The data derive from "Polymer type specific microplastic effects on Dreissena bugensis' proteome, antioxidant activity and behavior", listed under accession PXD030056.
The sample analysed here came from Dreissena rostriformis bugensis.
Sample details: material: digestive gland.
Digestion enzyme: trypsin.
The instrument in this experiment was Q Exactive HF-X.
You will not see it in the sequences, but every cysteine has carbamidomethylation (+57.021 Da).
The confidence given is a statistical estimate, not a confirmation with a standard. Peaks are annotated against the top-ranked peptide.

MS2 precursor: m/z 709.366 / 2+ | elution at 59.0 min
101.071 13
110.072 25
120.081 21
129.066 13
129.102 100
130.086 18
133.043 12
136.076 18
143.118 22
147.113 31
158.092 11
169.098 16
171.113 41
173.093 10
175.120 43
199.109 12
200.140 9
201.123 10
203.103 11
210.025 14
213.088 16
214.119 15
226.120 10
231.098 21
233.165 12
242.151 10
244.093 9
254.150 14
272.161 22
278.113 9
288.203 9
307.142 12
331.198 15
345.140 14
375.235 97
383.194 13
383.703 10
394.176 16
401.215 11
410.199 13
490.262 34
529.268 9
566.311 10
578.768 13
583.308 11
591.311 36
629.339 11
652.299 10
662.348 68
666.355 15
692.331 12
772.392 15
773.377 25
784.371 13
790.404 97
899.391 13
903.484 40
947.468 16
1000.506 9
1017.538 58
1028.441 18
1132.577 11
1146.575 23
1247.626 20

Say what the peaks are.
101.071 [imm. Q] | 143.118 [a2] | 158.092 [y1-NH3] | 171.113 [b2] | 173.093 [int. AT] | 175.120 [y1] | 201.123 [int. SI] | 203.103 [int. TE-CO] | 213.088 [int. TE-H2O] | 231.098 [int. TE] | 242.151 [int. LQ] | 244.093 [int. EN] | 254.150 [b3-H2O] | 272.161 [b3] | 288.203 [y2] | 345.140 [int. TEN] | 375.235 [y3] | 383.194 [b4-H2O] | 490.262 [y4] | 591.311 [y5] | 662.348 [y6] | 772.392 [y7-H2O] | 773.377 [y7-NH3] | 790.404 [y7] | 903.484 [y8] | 1000.506 [y9-NH3] | 1017.538 [y9] | 1146.575 [y10] | 1247.626 [y11]

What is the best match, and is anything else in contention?
VATENLQATN(deam)SIR 0.99